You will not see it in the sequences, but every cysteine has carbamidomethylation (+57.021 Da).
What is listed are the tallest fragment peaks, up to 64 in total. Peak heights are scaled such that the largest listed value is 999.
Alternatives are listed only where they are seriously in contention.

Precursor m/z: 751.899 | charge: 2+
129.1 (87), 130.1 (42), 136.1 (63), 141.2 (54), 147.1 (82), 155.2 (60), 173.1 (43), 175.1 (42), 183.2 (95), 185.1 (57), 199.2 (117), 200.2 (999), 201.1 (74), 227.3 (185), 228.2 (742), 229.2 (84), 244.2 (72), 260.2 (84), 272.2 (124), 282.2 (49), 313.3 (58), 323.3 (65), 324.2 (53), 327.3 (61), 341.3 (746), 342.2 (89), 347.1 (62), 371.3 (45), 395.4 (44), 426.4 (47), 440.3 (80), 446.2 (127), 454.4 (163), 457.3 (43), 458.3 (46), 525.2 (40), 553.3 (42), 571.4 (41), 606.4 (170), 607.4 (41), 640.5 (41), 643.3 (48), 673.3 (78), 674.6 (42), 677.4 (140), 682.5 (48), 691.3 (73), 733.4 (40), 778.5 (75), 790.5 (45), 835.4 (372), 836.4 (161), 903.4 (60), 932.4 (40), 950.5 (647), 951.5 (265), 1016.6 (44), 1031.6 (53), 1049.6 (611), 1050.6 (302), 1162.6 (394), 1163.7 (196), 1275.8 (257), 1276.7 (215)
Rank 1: NILLVDGTACGEIK [99%]
Modified residues: only the fixed ones
Calculated mass: 1501.7810 Da
Share of listed intensity explained: 77%
Cleavages seen: 11 of 13
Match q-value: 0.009
Organism: Homo sapiens
Neutral mass: 1501.783 Da
Peptide ends: one end was not made by the enzyme
Identified fragments:
y1 +K	147.1
y2 +I	260.2
y4 +GE	446.2
y5 +C	606.4
y6 +A	677.4
y7 +T	778.5
y8 +G	835.4
y9 +D	950.5
y10 +V	1049.6
y11 +L	1162.6
y12 +L	1275.8
b2 +NI	228.2
b3 +L	341.3
b4 +L	454.4
b5 +V	553.3
y1-H2O	129.1
y3-H2O	371.3
y9-H2O	932.4
y10-H2O	1031.6
b3-H2O	323.3
a2	200.2
a3	313.3
a4	426.4
a6	640.5
y5 13C	607.4
y8 13C	836.4
y9 13C	951.5
y10 13C	1050.6
y11 13C	1163.7
y12 13C	1276.7

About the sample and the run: The sample originates from Homo sapiens. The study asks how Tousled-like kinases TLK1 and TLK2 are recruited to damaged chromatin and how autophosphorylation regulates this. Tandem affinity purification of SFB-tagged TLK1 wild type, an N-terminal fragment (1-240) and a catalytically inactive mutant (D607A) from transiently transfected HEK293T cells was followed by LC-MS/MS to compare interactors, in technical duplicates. Conditions of this sample: strain: HEK293T; material: cells; treatment: tandem affinity purification with SFB-TLK1 bait; extract: streptavidin and S-protein affinity purified complexes. Proteins were proteolysed with trypsin. The mass spectrometer was Orbitrap Fusion Lumos. Fragments were measured at unit resolution, so match them within 0.5 m/z.